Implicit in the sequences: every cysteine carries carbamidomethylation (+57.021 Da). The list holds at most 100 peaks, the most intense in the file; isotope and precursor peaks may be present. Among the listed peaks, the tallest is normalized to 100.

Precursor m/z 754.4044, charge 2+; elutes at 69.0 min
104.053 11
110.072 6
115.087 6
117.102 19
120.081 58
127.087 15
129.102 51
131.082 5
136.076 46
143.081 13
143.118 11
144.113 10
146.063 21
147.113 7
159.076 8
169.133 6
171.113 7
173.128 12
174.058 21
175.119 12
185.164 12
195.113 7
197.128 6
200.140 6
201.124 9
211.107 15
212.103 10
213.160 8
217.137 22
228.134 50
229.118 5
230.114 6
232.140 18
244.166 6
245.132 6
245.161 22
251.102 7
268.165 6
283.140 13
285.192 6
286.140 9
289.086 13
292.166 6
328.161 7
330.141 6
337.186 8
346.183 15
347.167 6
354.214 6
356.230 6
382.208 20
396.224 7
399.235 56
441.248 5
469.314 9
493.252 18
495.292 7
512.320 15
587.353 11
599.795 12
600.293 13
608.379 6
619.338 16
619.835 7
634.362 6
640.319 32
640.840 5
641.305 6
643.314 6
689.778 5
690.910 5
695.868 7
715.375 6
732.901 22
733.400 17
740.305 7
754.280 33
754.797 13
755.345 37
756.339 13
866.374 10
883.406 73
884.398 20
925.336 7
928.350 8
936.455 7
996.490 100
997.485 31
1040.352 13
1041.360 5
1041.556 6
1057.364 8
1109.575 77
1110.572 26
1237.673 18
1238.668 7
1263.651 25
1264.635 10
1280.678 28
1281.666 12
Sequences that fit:
1) VQK(+43.01)LLQDFFNGR | 0.90
Mods: carbamylation on K3
Elemental formula: C68H106N20O19
Cleavages seen: 9 of 11
Source protein: Heat shock 70 kDa protein 1A (HSPA1A, P0DMV8)
Position in protein: 346-357
Order not fixed by the main ion series: V1-Q2, Q6-D7
Peaks accounted for: 120.08 -> immonium F, 175.12 -> y1, 200.14 -> a2, 211.11 -> b2-17, 228.13 -> b2, 232.14 -> y2, 285.19 -> int K(+43.01)L, 346.18 -> y3, 382.21 -> b3-17, 399.24 -> b3, 493.25 -> y4, 495.29 -> b4-17, 512.32 -> b4, 608.38 -> b5-17, 640.32 -> y5, 640.84 -> y10^2, 695.87 -> y11-18^2, 866.37 -> y7-17, 883.41 -> y7, 996.49 -> y8, 997.49 -> y8 13C, 1109.58 -> y9, 1110.57 -> y9 13C, 1263.65 -> y10-17, 1280.68 -> y10

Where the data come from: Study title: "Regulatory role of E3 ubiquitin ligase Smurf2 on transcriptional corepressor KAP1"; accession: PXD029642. The sample comes from Homo sapiens. Experimental condition: strain: HEK293T; material: cells; genotype: FLAG-KAP1 overexpression. enzyme=trypsin. Recorded with HCD fragmentation (instrument: Q Exactive).